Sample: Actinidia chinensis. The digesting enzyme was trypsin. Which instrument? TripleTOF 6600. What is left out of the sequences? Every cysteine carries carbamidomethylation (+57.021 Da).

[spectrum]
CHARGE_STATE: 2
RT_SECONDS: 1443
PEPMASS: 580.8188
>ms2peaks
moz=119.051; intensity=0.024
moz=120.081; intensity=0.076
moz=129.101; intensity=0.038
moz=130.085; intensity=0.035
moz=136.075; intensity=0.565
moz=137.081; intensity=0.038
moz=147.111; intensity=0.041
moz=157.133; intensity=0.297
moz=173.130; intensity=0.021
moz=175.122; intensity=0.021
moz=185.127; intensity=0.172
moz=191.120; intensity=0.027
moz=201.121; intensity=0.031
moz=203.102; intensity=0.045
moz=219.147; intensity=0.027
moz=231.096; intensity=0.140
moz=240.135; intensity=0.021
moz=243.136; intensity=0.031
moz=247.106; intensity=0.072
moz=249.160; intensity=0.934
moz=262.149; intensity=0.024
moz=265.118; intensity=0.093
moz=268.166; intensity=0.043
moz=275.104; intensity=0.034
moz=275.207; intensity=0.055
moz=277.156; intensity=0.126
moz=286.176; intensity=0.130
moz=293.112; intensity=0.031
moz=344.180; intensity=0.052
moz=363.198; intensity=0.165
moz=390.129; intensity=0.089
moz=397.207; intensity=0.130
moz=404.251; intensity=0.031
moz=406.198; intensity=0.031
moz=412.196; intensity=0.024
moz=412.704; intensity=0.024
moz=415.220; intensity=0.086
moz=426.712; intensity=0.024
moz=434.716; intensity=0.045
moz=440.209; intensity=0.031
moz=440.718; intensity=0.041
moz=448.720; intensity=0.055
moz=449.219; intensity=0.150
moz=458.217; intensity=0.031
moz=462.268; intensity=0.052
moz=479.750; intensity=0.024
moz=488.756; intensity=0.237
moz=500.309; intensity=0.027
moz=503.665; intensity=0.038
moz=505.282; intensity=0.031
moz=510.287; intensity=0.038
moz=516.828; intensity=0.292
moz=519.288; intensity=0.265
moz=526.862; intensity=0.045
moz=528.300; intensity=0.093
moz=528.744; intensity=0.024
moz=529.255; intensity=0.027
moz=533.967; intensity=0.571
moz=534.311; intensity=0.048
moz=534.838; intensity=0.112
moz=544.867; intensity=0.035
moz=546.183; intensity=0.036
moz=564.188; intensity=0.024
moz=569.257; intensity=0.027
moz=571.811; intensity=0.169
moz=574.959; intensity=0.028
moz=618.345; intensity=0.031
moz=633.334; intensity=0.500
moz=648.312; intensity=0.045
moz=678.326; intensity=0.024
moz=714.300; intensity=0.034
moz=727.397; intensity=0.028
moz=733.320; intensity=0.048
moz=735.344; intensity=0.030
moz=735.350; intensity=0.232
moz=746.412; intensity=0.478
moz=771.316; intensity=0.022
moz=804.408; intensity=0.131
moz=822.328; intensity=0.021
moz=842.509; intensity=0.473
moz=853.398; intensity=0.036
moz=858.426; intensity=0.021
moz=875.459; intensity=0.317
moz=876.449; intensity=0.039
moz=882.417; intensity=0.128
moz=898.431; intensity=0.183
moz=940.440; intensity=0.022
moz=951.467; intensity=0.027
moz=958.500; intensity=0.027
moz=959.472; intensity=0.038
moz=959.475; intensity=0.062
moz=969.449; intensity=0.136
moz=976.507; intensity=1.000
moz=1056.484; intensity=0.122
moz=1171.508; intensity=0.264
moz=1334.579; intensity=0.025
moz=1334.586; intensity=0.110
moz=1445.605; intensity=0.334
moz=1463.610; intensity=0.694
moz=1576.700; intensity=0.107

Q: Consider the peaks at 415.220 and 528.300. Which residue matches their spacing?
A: Observed 113.080, residue mass 113.084, matched to leucine or isoleucine (L/I).

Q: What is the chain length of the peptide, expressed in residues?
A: Residue count: 11.

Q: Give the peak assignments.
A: y1+ +R (175.122), y2+ +S (262.149), y3+ +T (363.198), y4+ +V (462.268), y5+ +G (519.288), y6+ +N (633.334), y7+ +L (746.412), y8+ +E (875.459), y9+ +T (976.507), y9++ (488.756), b2+ +AI (185.127), b3+ +T (286.176), b4+ +E (415.220), b5+ +L (528.300), y8-NH3+ (858.426), y9-H2O+ (958.500), y9-NH3+ (959.475), y9-H2O++ (479.750), b3-H2O+ (268.166), b4-H2O+ (397.207), b5-H2O+ (510.287), a2+ (157.133), a5+ (500.309), p-H2O++ (571.811), int. ITE (344.180)

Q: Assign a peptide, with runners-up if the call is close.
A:
  AITELNGVTSR, 99%

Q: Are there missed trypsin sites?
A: No site was missed.

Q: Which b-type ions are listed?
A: b2, b3, b4 and b5.

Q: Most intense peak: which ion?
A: Peak m/z 976.507 -> y9+: the last 9 residues (TELNGVTSR), charge 1+.

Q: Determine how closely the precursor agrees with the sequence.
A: The error is +2.9 ppm, given a calculated m/z of 580.8171.